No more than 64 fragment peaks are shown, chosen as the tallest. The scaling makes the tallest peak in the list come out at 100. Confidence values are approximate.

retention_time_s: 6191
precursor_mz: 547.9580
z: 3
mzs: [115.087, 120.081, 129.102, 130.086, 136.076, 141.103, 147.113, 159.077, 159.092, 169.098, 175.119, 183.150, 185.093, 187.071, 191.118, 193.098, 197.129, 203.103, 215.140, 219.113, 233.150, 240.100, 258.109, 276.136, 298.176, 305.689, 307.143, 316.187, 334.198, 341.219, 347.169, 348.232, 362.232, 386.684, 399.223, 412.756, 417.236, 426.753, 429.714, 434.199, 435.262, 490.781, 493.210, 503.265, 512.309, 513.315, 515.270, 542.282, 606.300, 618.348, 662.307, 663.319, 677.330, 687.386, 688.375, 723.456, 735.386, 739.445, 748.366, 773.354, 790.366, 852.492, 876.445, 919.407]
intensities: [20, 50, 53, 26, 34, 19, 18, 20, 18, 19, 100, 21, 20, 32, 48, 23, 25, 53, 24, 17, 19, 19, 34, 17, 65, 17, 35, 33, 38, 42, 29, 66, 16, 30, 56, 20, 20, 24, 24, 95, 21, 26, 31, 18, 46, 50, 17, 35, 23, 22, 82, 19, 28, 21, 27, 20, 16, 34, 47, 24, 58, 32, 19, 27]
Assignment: LRKDPLEQIDSGDR
Confidence: 99%
Lower-ranked matches: none
Modified residues: none | Calculated mass: 1640.8482 Da | Error: +2.4 ppm | Share of listed intensity explained: 32% | Bond coverage: 8 of 13 | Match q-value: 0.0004 | Measured neutral mass: 1640.852 Da
Ions assigned:
y1: 175.119
b5^2: 305.689
y3: 347.169
b6^2: 362.232
y7-H2O^2: 386.684
b7^2: 426.753
y4: 434.199
b8^2: 490.781
b4: 513.315
precursor-NH3^3: 542.282
y6: 662.307
b6: 723.456
y7-NH3: 773.354
y7: 790.366
b7: 852.492
y8: 919.407

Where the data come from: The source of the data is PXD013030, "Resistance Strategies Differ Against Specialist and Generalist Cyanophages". The digestion used trypsin. Precursors were fragmented using HCD; instrument: Q Exactive.